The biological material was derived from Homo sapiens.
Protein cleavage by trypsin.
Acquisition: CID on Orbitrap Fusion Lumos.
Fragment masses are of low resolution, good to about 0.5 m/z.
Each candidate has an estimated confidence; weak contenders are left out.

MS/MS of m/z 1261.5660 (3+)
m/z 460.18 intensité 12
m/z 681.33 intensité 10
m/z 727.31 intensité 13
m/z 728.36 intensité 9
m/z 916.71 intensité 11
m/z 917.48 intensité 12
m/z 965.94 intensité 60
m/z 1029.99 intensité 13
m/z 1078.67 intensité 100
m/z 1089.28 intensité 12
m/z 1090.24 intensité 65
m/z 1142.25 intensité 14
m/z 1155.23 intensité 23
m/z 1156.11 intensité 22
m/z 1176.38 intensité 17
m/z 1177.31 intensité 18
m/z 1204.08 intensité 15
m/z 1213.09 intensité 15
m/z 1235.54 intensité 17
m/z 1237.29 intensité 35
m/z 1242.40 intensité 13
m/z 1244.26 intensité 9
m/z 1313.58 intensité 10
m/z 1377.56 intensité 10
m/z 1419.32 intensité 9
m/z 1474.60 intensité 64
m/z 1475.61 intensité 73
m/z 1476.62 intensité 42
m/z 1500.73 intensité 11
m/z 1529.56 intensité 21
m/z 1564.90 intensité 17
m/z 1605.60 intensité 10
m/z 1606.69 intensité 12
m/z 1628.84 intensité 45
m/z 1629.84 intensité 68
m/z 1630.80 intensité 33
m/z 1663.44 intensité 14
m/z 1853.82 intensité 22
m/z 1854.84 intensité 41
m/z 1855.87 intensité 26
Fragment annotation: 1176.38 -> y10; 1377.56 -> y12 +SN; 1474.60 -> y13 +P; 1605.60 -> y14 +M; 1142.25 -> y21++; 460.18 -> b2 +(tmt)-TE; 727.31 -> b5 +PGI; 1500.73 -> b13; 1628.84 -> b15 +GA; 1853.82 -> b17 +PQ; 1089.28 -> b20++ +PNL; 1155.23 -> b21++ +M; 1204.08 -> b22++ +P; 1564.90 -> y31-H3PO4++; 916.71 -> y17-H3PO4++ or y16++; 1475.61 -> y13 isotope; 1606.69 -> y14 isotope
Rank 1: (tmt)-TEPGIGPEGNMSTGAPQPNLMPSNPDSGMYS(ph)PSR
Chance of being right: 0.60
Runners-up: (tmt)-TEPGIGPEGNMSTGAPQPNLMPSNPDS(ph)GMYSPSR - 0.15; (tmt)-TEPGIGPEGNMSTGAPQPNLMPSNPDSGMYSPS(ph)R - 0.10
The fragments leave the site open.
Source protein: AT-rich interactive domain-containing protein 1A (ARID1A, O14497) | Protein positions: 1290-1323 | Species: Homo sapiens | Measured neutral mass: 3781.676 Da